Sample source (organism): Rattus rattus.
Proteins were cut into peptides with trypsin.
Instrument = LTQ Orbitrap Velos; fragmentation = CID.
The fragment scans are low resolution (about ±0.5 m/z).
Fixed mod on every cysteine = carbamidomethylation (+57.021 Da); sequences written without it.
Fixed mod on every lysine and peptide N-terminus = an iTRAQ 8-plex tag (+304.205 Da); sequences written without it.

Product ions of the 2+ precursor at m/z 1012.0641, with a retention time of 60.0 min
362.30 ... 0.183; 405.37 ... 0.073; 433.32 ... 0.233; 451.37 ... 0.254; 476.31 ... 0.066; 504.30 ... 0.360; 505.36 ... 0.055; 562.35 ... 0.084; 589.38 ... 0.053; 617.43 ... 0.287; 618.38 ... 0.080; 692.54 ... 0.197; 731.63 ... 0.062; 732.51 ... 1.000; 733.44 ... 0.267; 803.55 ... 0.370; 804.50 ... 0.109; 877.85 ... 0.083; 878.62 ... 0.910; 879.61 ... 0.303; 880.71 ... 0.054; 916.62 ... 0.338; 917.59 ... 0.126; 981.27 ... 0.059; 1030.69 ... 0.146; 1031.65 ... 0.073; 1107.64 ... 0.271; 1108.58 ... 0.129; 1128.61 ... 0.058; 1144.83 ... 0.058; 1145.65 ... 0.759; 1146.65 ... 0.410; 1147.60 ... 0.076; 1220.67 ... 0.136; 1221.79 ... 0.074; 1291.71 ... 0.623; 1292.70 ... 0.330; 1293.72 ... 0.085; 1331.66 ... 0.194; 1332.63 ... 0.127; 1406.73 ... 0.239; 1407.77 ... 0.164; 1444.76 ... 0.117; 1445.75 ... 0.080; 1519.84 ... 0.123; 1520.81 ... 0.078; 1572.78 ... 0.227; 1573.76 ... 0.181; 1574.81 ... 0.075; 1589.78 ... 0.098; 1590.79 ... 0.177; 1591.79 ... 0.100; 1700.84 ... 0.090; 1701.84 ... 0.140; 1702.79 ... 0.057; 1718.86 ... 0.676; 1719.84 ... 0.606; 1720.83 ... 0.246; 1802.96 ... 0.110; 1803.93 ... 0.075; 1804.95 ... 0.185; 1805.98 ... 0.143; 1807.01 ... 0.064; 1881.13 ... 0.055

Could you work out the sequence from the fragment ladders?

A neutral mass of 2022.114 Da follows from the precursor at m/z 1012.0641 with charge 2+.

From the C-terminus, the y series, with water plus one proton (19.018) as its origin:
y1 451.37: +432.35 = K(+304.21)
y3 692.54: +241.17 = a gap, perhaps L/I + Q
y(n) 878.62: +186.08 = a gap, perhaps W, or A + D, or E + G, or S + V
y(n) 1107.64: +229.02 = a gap, perhaps D + N, or Q + T
y(n) 1220.67: +113.03 = L/I
y(n) 1291.71: +71.04 = A
y(n) 1406.73: +115.02 = D
y(n) 1519.84: +113.11 = L/I
y(n) 1590.79: +70.95 = A
From the end of the y ladder to the whole peptide (MH+): 432.33 = a gap, perhaps Q, or A + G, after taking off the terminal +304.21

b fragments, read from the N-terminus, starting with one proton (1.007):
b1 362.30: +361.29 = G with the terminal +304.21
b2 433.32: +71.02 = A
b3 504.30: +70.98 = A
b4 617.43: +113.13 = L/I
b5 732.51: +115.08 = D
b6 803.55: +71.04 = A
b7 916.62: +113.07 = L/I
b8 1030.69: +114.07 = N
b9 1145.65: +114.96 = D
b(n) 1331.66: +186.01 = a gap, perhaps W, or A + D, or E + G, or S + V
b(n) 1444.76: +113.10 = L/I
b(n) 1572.78: +128.02 = Q
(MH+ - H2O) less the final b ion: 432.33 = K(+304.21)

Reading, N- to C-terminus: GAALDALND[186.01 Da]LQK (unresolved stretches are given as masses). I and L are not distinguished.

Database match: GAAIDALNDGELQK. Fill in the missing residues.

186.01 Da is GE, whose residues add up to 186.064.
Its calculated mass is 2022.121 Da, and the precursor gives 2022.114.

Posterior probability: 0.99
Peak assignments:
ion	m/z
y1	451.37
y3	692.54
y5	878.62
y7	1107.64
y8	1220.67
y9	1291.71
y10	1406.73
y11	1519.84
y12	1590.79
b1	362.30
b2	433.32
b3	504.30
b4	617.43
b5	732.51
b6	803.55
b7	916.62
b8	1030.69
b9	1145.65
b11	1331.66
b12	1444.76
b13	1572.78
y2-NH3	562.35
b9-NH3	1128.61
a2	405.37
a3	476.31
a4	589.38
b3 13C	505.36
b4 13C	618.38
b5 13C	733.44
y5 13C	879.61
b7 13C	917.59
b8 13C	1031.65
y7 13C	1108.58
b9 13C	1146.65
y8 13C	1221.79
y9 13C	1292.70
b11 13C	1332.63
y10 13C	1407.77
b12 13C	1445.75
y11 13C	1520.81
b13 13C	1573.76
y12 13C	1591.79